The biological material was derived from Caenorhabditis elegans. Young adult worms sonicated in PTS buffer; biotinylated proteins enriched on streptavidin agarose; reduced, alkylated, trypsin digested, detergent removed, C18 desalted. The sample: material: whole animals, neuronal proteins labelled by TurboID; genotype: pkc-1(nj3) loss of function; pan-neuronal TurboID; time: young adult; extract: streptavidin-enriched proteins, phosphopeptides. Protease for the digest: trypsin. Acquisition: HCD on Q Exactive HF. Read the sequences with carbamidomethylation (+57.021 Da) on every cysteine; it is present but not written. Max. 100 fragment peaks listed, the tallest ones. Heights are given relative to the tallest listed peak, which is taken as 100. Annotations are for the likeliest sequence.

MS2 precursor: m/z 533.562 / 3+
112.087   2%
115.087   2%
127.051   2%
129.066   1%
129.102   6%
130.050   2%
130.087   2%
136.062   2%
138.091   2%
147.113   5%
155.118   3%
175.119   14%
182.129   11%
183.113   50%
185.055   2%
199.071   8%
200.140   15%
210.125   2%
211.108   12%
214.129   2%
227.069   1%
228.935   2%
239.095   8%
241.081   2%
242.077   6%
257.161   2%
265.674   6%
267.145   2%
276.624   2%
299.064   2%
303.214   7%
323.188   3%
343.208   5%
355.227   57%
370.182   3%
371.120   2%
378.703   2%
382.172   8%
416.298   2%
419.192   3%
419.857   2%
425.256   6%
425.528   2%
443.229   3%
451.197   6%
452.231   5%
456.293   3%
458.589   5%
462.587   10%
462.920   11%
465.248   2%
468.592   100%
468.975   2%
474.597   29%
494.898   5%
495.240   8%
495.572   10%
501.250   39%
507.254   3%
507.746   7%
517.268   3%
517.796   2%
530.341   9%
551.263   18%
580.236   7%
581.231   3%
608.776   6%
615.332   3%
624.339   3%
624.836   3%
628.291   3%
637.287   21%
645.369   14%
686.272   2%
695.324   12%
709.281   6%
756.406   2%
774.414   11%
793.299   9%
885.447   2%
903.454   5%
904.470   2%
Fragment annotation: 147.11 [y1]; 303.21 [y2]; 416.30 [y3]; 530.34 [y4]; 265.67 [y4²⁺]; 645.37 [y5]; 323.19 [y5²⁺]; 774.41 [y6]; 903.45 [y7]; 452.23 [y7²⁺]; 686.27 [y11²⁺]; 129.10 [y1-H2O]; 130.09 [y1-NH3]; 756.41 [y6-H2O]; 378.70 [y6-H2O²⁺]; 885.45 [y7-H2O]; 443.23 [y7-H2O²⁺]; 507.75 [y8-H2O²⁺]; 551.26 [y9-H3PO4²⁺]; 608.78 [y10-H3PO4²⁺]; 637.29 [y11-H3PO4²⁺]; 210.13 [b2-H2O]; 211.11 [b2-NH3]; 267.15 [b3-H2O]; 382.17 [b4-H2O]; 200.14 [a2]; 257.16 [a3]; 112.09 [imm R-NH3]
Top candidate: QVGDS[Phospho]EEEDNIRK
Confidence: 99%
Lower-ranked matches: none found
Precursor neutral mass: 1597.664 Da